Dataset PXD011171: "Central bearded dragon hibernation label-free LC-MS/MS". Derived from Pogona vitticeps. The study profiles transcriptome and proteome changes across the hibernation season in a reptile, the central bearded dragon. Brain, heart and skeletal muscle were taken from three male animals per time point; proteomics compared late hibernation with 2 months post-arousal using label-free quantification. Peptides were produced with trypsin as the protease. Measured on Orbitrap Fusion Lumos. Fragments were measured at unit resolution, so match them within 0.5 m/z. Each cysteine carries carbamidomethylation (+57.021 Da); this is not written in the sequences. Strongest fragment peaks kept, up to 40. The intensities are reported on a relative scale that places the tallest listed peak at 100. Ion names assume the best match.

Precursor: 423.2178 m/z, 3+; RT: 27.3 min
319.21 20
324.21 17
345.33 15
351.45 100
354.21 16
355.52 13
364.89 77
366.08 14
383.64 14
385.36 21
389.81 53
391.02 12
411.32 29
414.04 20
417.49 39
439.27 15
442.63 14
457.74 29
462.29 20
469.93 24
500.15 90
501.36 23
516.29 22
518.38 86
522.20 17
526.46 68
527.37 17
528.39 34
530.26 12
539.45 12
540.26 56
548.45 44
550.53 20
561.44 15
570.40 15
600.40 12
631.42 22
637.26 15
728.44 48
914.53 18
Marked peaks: 319.21 (b6++), 351.45 (y10+++), 354.21 (b3+), 364.89 (y7++), 389.81 (y11+++), 411.32 (b4+), 417.49 (precursor-H2O+++), 457.74 (y9++), 518.38 (y5+), 522.20 (b5-H2O+), 526.46 (y10++), 540.26 (b5+), 561.44 (b11++), 631.42 (y6+), 637.26 (b6+), 728.44 (y7+), 914.53 (y9+)
Call: TDHGEPIGRGTK
Certainty: very strong, 99%
Modifications: none
Elemental formula: C52H86N18O19
Share of listed intensity explained: 59%
Backbone bonds with an ion: 8 of 11
Protein match: Heat shock protein HSP 90-beta (HSP90AB1, A0ABM5FQZ9)
Location: 171-182
Organism: Pogona vitticeps
Precursor neutral mass: 1266.632 Da
Residues whose order the peaks leave open: G8-T11